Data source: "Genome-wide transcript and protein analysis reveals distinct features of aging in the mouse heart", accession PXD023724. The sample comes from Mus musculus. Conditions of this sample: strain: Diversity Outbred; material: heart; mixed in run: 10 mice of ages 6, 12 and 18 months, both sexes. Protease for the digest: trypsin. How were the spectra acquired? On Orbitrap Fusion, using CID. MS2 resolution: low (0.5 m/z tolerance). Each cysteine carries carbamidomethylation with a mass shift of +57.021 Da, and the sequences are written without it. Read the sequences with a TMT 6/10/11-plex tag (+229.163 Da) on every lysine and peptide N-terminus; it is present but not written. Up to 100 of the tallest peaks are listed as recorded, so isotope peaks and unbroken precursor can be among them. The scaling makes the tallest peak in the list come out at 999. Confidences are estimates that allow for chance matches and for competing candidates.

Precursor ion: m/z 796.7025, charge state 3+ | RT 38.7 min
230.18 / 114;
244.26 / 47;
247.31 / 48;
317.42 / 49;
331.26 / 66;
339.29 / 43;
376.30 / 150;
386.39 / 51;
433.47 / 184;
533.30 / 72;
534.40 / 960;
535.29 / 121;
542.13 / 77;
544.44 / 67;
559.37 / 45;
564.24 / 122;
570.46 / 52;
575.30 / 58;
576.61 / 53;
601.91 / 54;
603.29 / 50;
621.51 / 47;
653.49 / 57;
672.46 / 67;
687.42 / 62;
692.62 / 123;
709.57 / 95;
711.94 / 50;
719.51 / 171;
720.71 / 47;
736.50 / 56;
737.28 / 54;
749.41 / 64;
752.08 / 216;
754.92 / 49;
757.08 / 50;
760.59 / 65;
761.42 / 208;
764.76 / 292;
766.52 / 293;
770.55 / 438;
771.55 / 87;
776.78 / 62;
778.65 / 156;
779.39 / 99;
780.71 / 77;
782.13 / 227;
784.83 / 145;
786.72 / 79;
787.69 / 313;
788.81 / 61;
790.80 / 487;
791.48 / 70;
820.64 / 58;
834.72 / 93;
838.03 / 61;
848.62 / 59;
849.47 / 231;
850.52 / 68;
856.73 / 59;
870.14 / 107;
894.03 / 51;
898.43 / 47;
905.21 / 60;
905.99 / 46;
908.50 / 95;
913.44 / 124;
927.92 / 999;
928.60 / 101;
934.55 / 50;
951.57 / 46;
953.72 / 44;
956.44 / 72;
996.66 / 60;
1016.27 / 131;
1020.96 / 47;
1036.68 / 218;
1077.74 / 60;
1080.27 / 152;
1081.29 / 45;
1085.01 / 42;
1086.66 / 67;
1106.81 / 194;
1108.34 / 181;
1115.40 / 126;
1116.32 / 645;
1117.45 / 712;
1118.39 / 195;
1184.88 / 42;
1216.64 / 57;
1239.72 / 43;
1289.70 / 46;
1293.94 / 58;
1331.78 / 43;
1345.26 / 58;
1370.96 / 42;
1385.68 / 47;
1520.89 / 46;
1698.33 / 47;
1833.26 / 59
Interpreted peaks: 376.30 y1; 433.47 y2; 534.40 y3; 1117.45 y9; 559.37 y9²⁺; 770.55 y13²⁺; 834.72 y14²⁺; 1036.68 y18²⁺; 564.24 b3; 849.47 b6; 996.66 b7; 752.08 b13²⁺; 927.92 b16²⁺; 761.42 y13-H2O²⁺; 790.80 parent-H2O³⁺; 535.29 y3 iso1; 1118.39 y9 iso1
Best hit: SCSGVEFSTSGSSNTDTGK + a sodium ion in place of a proton (+21.982 Da) (site open) (confidence 90%)
Source protein: Non-selective voltage-gated ion channel VDAC2 (Vdac2, Q60930) | Location: 47-65 | Organism: Mus musculus | Neutral mass: 2387.086 Da